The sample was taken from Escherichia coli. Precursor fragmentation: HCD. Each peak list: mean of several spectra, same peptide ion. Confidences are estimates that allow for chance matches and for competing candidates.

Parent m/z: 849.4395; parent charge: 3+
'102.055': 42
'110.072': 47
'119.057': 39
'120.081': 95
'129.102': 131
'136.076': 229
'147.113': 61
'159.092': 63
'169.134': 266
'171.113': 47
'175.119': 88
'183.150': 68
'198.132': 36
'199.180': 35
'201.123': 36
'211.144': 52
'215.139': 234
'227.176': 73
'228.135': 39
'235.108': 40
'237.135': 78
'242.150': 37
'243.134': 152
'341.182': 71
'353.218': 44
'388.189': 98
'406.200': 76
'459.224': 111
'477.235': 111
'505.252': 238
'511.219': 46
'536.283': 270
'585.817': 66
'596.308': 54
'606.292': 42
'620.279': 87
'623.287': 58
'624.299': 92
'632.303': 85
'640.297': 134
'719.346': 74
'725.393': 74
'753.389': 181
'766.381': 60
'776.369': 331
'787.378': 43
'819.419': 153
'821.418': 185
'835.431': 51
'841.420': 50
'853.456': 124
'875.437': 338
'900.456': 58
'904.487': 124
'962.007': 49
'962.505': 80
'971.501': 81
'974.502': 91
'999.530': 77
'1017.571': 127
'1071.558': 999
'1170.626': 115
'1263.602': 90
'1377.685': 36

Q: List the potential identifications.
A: EIYAFPDKQNGIVPVVGVDGWSR
Match confidence: 99%

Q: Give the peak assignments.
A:
mz,ion
102.055,a1
120.081,imm F
136.076,imm Y
159.092,imm W
171.113,GI internal
175.119,y1
215.139,a2
235.108,YA internal
243.134,b2
341.182,PDK internal
353.218,PVVG internal
388.189,b3-H2O
406.200,b3
459.224,b4-H2O
477.235,b4
505.252,y4
536.283,y10(2+)
585.817,y11(2+)
596.308,a5
606.292,b5-H2O
620.279,y5
624.299,b5
632.303,b11(2+)
640.297,PDKQNG internal
719.346,y6
776.369,y7
875.437,y8
962.007,y18(2+)
962.505,y18(2+) isotope
974.502,y9
1071.558,y10
1170.626,y11
1263.602,b11

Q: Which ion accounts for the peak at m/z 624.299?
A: Identity of m/z 624.299: b5 - the first 5 residues (EIYAF), charge 1+.

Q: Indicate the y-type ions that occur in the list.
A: y1, y4, y5, y6, y7, y8, y9, y10, y11 and y18.

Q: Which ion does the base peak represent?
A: The m/z 1071.558 peak is y10, meaning the last 10 residues (PVVGVDGWSR), charge 1+.

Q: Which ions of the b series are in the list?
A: b2, b3, b4, b5 and b11.